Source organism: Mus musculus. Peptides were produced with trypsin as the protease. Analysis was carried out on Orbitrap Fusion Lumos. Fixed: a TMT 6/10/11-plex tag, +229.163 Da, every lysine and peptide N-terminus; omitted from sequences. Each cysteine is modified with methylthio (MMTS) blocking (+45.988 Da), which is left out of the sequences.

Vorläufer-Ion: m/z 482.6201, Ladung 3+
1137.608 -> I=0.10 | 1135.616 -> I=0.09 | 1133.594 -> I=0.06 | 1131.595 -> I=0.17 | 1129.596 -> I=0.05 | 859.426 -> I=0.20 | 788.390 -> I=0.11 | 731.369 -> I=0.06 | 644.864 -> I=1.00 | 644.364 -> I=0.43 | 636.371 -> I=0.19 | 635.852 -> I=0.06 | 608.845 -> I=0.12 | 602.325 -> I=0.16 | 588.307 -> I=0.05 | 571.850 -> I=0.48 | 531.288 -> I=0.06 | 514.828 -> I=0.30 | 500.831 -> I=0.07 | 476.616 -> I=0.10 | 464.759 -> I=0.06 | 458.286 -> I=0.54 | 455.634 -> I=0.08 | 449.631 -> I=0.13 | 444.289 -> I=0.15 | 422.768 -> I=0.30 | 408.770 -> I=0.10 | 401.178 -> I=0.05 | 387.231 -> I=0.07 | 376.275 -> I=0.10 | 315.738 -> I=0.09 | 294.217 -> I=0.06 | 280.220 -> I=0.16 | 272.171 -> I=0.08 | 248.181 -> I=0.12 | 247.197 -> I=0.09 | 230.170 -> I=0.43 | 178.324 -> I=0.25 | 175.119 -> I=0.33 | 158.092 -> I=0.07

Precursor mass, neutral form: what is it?
1444.838 Da, from (m/z − 1.00728) × 3.

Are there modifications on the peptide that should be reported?
Modifications to report: none.

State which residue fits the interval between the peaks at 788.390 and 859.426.
That is a gap of 71.036, so it matches alanine (A) (residue mass 71.037).

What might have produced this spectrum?
KAGEALNER
Confidence: 99%

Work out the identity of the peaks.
{"158.092": "y1-NH3", "175.119": "y1", "230.170": "intact tag", "294.217": "b1++", "401.178": "y3-NH3", "422.768": "b4++", "458.286": "b5++", "476.616": "parent-H2O+++", "514.828": "b6++", "531.288": "y4", "571.850": "b7++", "602.325": "y5", "636.371": "b8++", "731.369": "y6", "788.390": "y7", "859.426": "y8"}